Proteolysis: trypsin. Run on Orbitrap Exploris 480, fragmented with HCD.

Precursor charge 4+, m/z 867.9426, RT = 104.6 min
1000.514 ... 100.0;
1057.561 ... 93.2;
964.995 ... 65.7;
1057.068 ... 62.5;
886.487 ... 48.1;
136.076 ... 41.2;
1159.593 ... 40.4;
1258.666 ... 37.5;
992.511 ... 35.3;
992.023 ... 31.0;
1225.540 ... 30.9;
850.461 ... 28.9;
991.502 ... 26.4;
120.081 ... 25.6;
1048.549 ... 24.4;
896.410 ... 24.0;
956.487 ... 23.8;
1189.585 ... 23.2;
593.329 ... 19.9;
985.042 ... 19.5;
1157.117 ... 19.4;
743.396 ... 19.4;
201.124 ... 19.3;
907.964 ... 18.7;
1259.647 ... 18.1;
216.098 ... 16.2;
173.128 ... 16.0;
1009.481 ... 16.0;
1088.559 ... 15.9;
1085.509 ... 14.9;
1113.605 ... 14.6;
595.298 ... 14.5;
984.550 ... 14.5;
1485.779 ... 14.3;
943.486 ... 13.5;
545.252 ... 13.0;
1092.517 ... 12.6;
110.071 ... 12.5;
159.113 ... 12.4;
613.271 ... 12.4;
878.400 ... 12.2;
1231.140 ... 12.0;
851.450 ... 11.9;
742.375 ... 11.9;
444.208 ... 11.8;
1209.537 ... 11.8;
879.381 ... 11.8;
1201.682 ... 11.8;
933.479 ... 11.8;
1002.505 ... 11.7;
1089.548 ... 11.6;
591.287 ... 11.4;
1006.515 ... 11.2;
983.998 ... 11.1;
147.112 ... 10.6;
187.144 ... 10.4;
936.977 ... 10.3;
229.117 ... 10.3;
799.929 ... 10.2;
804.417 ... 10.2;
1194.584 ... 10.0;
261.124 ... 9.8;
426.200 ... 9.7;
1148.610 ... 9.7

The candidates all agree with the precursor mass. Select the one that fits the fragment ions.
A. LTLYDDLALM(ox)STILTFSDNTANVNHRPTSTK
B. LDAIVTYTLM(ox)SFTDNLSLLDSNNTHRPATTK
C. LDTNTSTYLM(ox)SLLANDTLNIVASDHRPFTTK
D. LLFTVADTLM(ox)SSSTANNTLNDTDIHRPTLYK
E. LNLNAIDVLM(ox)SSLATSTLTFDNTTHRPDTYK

C: LDTNTSTYLM(ox)SLLANDTLNIVASDHRPFTTK.

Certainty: secure
Peak labels: 110.071 imm(H) | 120.081 imm(F) | 136.076 imm(Y) | 147.112 y1 | 201.124 a2 | 216.098 int. TN | 229.117 b2 | 426.200 b4-H2O | 444.208 b4 | 545.252 b5 | 593.329 y5 | 743.396 y13++ | 799.929 y14++ | 850.461 y15++ | 878.400 b8-H2O | 879.381 b8-NH3 | 886.487 y7 | 896.410 b8 | 907.964 y16++ | 956.487 y17-NH3++ | 964.995 y17++ | 991.502 y18-H2O++ | 1000.514 y18++ | 1009.481 b9 | 1048.549 y19-NH3++ | 1057.068 y19++ | 1088.559 y9 | 1092.517 b10-CH4SO | 1113.605 y20++ | 1148.610 y21-NH3++ | 1157.117 y21++ | 1159.593 y10 | 1225.540 b11-H2O | 1258.666 y11 | 1485.779 y13